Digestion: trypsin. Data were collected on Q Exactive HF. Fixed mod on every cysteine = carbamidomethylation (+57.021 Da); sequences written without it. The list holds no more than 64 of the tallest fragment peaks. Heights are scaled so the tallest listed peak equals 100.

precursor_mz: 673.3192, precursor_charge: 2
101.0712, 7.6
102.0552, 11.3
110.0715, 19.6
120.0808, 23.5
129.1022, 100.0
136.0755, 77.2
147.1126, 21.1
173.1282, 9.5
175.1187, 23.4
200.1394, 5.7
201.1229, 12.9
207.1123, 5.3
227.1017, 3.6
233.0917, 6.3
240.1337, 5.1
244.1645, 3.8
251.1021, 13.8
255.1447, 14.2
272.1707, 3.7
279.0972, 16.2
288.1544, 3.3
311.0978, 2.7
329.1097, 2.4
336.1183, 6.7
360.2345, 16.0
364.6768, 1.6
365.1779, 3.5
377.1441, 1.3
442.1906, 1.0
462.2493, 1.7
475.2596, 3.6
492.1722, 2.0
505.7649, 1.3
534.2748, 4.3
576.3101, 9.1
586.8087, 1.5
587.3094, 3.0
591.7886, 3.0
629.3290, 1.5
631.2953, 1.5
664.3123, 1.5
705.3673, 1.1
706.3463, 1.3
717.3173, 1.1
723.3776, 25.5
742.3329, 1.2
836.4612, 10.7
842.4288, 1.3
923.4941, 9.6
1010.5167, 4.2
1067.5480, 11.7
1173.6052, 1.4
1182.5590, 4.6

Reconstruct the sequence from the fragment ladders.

The uncharged mass of the precursor at m/z 673.3192 (2+) is 1344.624 Da.

y series, C-terminal residue first, counted from water plus a proton (19.018):
y1 175.1187: +156.1009 = R
y3 360.2345: +185.1158 = possibly G + K
y4 475.2596: +115.0251 = D
y5 576.3101: +101.0505 = T
y6 723.3776: +147.0675 = F
y7 836.4612: +113.0836 = L/I
y8 923.4941: +87.0329 = S
y9 1010.5167: +87.0226 = S
y10 1067.5480: +57.0313 = G
y11 1182.5590: +115.0110 = D
Last y -> MH+ (whole peptide): 163.07 = Y

b-ion ladder, read starting at the N-terminus, from a single proton (1.007):
b2 279.0972: +278.0899 = possibly D + Y, or F + M, or M + M(+15.99)
b3 336.1183: +57.0211 = G

Putting the steps together: YDGSSLFTD<gap 185.1158>R. This is not a full sequence. Each L may be isoleucine.

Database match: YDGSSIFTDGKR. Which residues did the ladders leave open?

Gap 185.1158 -> GK (185.116)
Whole peptide: calculated 1344.631 Da, measured 1344.624.

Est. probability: 90%
What each peak is:
120.0808  immonium F
136.0755  immonium Y
173.1282  internal SI-CO
175.1187  y1
201.1229  internal SI
251.1021  a2
279.0972  b2
288.1544  internal SSI
336.1183  b3
360.2345  y3
462.2493  y8++
475.2596  y4
492.1722  b5-H2O
505.7649  y9++
534.2748  y10++
576.3101  y5
591.7886  y11++
664.3123  parent-H2O++
705.3673  y6-H2O
706.3463  y6-NH3
723.3776  y6
836.4612  y7
923.4941  y8
1010.5167  y9
1067.5480  y10
1182.5590  y11